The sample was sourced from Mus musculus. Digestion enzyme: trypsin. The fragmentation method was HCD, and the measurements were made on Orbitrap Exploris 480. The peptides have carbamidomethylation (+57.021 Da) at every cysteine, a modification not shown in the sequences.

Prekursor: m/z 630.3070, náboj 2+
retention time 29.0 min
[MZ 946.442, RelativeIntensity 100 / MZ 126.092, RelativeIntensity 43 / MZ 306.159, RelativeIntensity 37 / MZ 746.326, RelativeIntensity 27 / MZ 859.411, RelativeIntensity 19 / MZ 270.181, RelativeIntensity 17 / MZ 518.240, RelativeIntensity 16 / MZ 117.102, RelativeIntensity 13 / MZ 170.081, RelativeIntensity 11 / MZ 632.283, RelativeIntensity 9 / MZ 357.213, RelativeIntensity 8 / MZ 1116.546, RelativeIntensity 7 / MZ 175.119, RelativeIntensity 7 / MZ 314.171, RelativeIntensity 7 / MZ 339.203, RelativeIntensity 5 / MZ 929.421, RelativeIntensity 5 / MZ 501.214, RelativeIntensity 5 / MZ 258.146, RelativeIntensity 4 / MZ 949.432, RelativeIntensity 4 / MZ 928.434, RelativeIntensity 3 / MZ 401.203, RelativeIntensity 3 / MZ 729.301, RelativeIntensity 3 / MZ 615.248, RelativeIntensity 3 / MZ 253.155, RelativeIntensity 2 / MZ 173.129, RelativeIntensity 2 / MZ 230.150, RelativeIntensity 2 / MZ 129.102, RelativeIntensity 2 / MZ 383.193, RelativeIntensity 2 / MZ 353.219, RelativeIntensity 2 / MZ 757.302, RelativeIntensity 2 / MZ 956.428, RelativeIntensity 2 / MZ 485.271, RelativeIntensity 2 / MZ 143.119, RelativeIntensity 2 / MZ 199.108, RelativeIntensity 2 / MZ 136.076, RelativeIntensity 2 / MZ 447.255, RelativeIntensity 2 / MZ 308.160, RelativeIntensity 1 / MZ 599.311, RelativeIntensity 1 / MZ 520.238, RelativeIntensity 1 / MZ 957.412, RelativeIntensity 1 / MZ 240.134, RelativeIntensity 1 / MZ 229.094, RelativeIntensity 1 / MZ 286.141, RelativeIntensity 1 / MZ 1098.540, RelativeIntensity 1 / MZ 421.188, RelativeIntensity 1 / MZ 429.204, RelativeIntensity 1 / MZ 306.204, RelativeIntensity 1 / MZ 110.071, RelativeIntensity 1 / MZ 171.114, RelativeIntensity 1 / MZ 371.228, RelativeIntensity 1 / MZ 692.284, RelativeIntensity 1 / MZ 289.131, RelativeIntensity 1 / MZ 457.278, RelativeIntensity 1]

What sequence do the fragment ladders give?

Precursor m/z 630.3070 at 2+ works out to 1258.599 Da neutral mass.

We read the y series from the C-terminus, starting from water plus a proton (19.018):
y1 175.119: +156.101 = R
y2 306.159: +131.040 = M
y3 421.188: +115.029 = D
y4 518.240: +97.052 = P
y5 632.283: +114.043 = N
y6 746.326: +114.043 = N
y7 859.411: +113.085 = L/I
y8 946.442: +87.031 = S
End of the y ladder to MH+: 313.16 = a gap that this step does not resolve

b series, N-terminal end first, starting from the mass of a proton (1.007):
b(n) 314.171: +313.164 = a gap that this step does not resolve
b(n) 401.203: +87.032 = S

These steps get as far as <313.164>SLNNPDMR, leaving the gaps open. L is written for L/I.

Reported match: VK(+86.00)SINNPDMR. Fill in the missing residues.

- VK(+86.00): calculated 313.164, observed 313.164
Whole peptide: calculated 1258.598 Da, measured 1258.599.

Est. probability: 0.99
Labelled peaks: y8 946.44, y2 306.16, y6 746.33, y7 859.41, y4 518.24, y5 632.28, y1 175.12, b2 314.17, y8-NH3 929.42, y4-NH3 501.21, y8-H2O 928.43, b3 401.20, y6-NH3 729.30, b3-H2O 383.19, int NN 229.09, y3 421.19, y2-NH3 289.13